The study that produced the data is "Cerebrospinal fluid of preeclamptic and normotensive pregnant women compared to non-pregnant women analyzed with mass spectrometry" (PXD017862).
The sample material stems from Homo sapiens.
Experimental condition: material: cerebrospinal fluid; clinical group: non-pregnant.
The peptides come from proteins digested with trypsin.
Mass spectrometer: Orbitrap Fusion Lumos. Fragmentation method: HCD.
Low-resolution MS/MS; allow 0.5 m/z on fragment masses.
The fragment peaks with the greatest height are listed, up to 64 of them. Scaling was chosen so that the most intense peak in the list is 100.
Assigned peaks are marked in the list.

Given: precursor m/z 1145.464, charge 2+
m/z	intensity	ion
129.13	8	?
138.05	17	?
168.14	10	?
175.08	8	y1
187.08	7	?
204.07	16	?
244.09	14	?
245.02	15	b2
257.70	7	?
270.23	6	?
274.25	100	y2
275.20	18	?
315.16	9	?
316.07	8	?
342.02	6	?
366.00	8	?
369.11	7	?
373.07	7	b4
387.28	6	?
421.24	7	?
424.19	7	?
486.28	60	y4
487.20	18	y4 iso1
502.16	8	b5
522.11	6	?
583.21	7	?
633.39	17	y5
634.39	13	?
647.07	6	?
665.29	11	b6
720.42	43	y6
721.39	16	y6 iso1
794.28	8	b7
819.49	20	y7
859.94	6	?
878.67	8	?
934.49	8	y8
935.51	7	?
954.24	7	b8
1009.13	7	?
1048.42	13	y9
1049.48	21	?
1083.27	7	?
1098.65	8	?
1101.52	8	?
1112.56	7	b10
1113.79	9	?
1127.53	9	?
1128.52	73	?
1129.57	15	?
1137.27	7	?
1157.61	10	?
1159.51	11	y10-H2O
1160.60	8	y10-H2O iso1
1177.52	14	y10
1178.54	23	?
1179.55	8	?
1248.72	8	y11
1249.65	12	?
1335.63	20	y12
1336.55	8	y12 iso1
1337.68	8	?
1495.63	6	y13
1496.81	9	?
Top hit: DQ(deam)AGEYEC(cam)SAENDVSFPDVR with an M+1 precursor
Confidence: 0.85
Molecular formula: C94H137N25O40S
Calculated monoisotopic mass: 2287.9175 Da
Matched intensity: 49%
Cleavages seen: 16 of 19
Observed mass: 2288.913 Da (M+1 peak)